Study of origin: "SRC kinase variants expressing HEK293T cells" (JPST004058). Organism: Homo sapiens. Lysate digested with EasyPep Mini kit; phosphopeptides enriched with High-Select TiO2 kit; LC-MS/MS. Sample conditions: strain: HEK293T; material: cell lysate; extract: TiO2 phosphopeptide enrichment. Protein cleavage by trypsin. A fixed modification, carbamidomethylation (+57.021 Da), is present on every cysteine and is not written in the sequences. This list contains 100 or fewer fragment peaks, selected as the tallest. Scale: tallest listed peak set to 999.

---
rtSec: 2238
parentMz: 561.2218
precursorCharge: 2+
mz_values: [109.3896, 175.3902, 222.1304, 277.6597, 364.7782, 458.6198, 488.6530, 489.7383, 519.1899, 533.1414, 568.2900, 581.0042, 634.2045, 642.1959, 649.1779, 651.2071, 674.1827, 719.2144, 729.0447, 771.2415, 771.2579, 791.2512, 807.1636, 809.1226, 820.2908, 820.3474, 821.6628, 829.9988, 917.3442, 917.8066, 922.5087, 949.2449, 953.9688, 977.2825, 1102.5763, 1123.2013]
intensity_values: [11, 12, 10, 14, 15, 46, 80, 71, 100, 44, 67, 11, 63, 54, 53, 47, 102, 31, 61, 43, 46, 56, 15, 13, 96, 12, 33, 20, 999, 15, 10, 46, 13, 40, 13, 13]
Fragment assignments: {"917.3442": "y6", "674.1827": "internal WDEY(+79.97)", "519.1899": "y3", "820.2908": "y5", "634.2045": "y4", "771.2415": "internal PWDEY(+79.97)"}
Putative peptide: GFPWDEY(+79.97)K (firm, 99%)
Mods: phosphorylation on Y7 | Monoisotopic mass: 1120.4267 Da | Precursor mass error: +2.1 ppm | Protein's organism: Homo sapiens